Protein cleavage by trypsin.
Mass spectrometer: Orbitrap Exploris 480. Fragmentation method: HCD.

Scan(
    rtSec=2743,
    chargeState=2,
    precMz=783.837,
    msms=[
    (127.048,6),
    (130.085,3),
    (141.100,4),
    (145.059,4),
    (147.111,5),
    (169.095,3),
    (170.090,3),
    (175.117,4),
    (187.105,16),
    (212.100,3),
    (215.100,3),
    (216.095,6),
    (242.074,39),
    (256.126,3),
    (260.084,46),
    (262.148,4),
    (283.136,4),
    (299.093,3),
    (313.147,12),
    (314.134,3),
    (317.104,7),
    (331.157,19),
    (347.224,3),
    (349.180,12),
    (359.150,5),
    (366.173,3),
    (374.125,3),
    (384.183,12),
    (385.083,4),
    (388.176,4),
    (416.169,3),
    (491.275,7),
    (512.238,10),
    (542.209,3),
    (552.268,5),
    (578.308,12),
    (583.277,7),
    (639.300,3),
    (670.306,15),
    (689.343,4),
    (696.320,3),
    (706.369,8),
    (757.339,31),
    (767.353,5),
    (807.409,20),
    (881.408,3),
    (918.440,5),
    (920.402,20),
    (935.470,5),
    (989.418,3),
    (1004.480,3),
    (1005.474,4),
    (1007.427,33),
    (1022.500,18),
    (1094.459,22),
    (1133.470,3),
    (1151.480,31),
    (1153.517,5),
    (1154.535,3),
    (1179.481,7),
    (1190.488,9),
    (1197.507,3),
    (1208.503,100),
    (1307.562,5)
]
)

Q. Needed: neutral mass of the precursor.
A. That works out to 1565.659 Da: (m/z − 1.00728) × 2.

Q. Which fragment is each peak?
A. 175.117 y1; 262.148 y2; 349.180 y3; 512.238 y4; 583.277 y5; 670.306 y6; 757.339 y7; 920.402 y8; 1007.427 y9; 1094.459 y10; 1151.480 y11; 1208.503 y12; 1307.562 y13; 145.059 b2; 260.084 b3; 359.150 b4; 416.169 b5; 989.418 y9-H2O; 1133.470 y11-H2O; 1190.488 y12-H2O; 127.048 b2-H2O; 242.074 b3-H2O; 542.209 b7-H2O; 331.157 a4; 388.176 a5; 187.105 int DV-CO; 215.100 int DV

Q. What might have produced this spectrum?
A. GSDVGGSSYSSAYSSR 99%

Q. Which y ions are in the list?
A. y1, y2, y3, y4, y5, y6, y7, y8, y9, y10, y11, y12 and y13.